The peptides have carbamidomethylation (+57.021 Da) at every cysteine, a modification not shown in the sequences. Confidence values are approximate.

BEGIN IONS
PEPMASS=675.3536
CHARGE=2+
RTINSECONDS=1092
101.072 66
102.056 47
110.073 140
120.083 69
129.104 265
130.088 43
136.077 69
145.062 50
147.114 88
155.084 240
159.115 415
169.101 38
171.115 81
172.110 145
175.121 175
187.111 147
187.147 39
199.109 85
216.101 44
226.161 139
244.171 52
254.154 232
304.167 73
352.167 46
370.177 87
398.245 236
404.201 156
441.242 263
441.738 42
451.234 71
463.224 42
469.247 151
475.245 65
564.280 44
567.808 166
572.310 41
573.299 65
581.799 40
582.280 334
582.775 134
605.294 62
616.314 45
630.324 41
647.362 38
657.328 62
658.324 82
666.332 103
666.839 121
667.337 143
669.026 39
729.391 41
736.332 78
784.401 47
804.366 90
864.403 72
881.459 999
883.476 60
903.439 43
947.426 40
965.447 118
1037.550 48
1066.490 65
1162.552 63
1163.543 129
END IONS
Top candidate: SGAPGVPSGNGAPGPK (prob. 0.99)
Formula: C57H92N18O20 | Calculated monoisotopic mass: 1348.6735 Da | Precursor mass error: +14.2 ppm | Explained intensity: 40% | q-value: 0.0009 | Source protein: Heterogeneous nuclear ribonucleoprotein M (HNRNPM, P52272) | Location: 22-37 | Precursor neutral mass: 1348.693 Da | Peptide ends: one end was not made by the enzyme | Order taken from the database: S1-G2, S8-A12, P13-G14
Annotated peaks:
129.104,y1-H2O
130.088,y1-NH3
145.062,b2
147.114,y1
216.101,b3
244.171,y2
254.154,int PGV
352.167,b5-H2O
370.177,b5
398.245,y4
451.234,b6-H2O
469.247,b6
567.808,y13 2+
666.839,p-NH3 2+
667.337,p-NH3 2+ M+1
784.401,y9
864.403,b11-NH3
881.459,y10
1037.550,y12

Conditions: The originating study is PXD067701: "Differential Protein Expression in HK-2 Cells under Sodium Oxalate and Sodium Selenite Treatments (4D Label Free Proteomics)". The sample was prepared from Homo sapiens. Sample conditions: strain: HK-2; material: cells. Protease used: trypsin. Instrument: Q Exactive (fragmentation by HCD).